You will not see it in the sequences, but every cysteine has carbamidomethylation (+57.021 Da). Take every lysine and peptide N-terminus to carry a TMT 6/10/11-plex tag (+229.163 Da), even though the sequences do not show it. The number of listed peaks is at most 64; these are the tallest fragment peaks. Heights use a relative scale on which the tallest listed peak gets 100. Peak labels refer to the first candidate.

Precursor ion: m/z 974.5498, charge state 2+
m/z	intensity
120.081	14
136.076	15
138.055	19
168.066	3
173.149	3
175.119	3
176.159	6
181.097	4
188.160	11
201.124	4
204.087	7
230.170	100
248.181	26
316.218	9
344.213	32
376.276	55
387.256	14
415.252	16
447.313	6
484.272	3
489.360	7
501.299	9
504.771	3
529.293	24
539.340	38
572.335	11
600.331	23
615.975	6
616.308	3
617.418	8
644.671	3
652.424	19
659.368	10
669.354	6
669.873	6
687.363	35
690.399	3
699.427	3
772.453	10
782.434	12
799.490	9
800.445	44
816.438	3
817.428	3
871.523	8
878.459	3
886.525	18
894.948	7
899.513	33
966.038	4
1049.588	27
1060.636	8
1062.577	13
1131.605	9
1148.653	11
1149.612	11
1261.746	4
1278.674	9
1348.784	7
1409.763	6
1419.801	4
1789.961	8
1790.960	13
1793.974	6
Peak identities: y(1) +K at 376.28, y(2) +Y at 539.34, y(3) +L at 652.42, y(4) +F at 799.49, y(5) +S at 886.53, y(6) +Y at 1049.59, y(7) +V at 1148.65, y(8) +L at 1261.75, y(9) +S at 1348.78, y(10) +A at 1419.80, b(1) +N at 344.21, b(2) +A at 415.25, b(3) +N at 529.29, b(4) +A at 600.33, b(5) +S at 687.36, b(6) +L at 800.45, b(7) +V at 899.51, b(8) +Y at 1062.58, b(9) +S at 1149.61, b(11) +FL at 1409.76, b(5)-H2O at 669.35, b(6)-H2O at 782.43, b(9)-H2O at 1131.61, b(10)-H2O at 1278.67, a(1) at 316.22, a(2) at 387.26, a(3) at 501.30, a(4) at 572.34, a(5) at 659.37, a(6) at 772.45, a(7) at 871.52, parent-NH3(2+) at 966.04, internal-SL at 201.12, Imm-F at 120.08, Imm-Y at 136.08, cleaved tag at 230.17
ID: NANASLVYSFLYK
Confidence: very high
PTMs: only the fixed ones; Elemental formula: C86[13C]8H144N18[15N]2O24; Precursor mass error: -1.1 ppm; Explained intensity: 78%; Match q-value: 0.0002; Protein: AP-1 complex subunit mu-2 (AP1M2, Q9Y6Q5); Residues: 74-86; Taxon: Homo sapiens; Measured neutral mass: 1947.085 Da; Residues whose order the peaks leave open: none

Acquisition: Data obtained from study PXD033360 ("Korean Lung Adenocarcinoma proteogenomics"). Derived from Homo sapiens. enzyme=trypsin. The mass spectrometer used was Q Exactive, with HCD as the fragmentation method.